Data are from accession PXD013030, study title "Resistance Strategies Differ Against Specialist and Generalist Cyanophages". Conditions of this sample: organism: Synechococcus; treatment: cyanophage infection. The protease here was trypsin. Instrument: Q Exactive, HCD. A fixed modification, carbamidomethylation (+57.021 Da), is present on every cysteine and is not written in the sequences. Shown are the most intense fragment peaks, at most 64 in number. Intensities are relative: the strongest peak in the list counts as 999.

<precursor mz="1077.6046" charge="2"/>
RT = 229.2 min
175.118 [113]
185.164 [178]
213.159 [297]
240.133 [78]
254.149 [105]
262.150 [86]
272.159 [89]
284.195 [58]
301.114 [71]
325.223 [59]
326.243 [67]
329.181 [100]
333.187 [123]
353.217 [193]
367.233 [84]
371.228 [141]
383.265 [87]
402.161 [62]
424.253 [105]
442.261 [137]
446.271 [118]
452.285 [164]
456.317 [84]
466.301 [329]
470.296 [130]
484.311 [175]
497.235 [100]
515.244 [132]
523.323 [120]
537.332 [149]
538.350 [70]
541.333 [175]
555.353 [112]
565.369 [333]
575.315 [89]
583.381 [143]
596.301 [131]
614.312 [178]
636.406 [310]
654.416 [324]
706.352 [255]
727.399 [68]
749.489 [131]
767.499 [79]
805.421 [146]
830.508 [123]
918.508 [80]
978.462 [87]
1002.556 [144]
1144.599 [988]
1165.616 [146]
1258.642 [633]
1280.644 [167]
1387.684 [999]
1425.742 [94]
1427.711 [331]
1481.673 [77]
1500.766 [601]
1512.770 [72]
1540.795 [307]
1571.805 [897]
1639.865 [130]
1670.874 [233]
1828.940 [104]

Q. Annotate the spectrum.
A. 175.118 y1 | 185.164 a2 | 213.159 b2 | 254.149 int LGT-H2O | 262.150 y2 | 272.159 int LGT | 284.195 int ILG | 326.243 b3 | 329.181 int GTVA | 333.187 y3 | 371.228 int LGTV | 383.265 b4 | 446.271 y4 | 456.317 a5 | 466.301 b5-H2O | 484.311 b5 | 565.369 b6-H2O | 575.315 y5 | 583.381 b6 | 636.406 b7-H2O | 654.416 b7 | 706.352 y6 | 749.489 b8-H2O | 767.499 b8 | 805.421 y7 | 918.508 y8 | 1144.599 y10 | 1258.642 y11 | 1387.684 y12 | 1500.766 y13 | 1571.805 y14 | 1670.874 y15 | 1828.940 y17

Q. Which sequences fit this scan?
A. VILGTVAIENPELVMELASR
Confidence in the match: fairly confident, 90%
Runners-up: none

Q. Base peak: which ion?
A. The ion observed at m/z 1387.684 is y12. It represents the last 12 residues (ENPELVMELASR), charge 1+.

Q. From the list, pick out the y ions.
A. y1, y2, y3, y4, y5, y6, y7, y8, y10, y11, y12, y13, y14, y15 and y17.

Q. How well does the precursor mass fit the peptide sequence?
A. Since the calculated m/z is 1077.5956, the error works out to +8.4 ppm.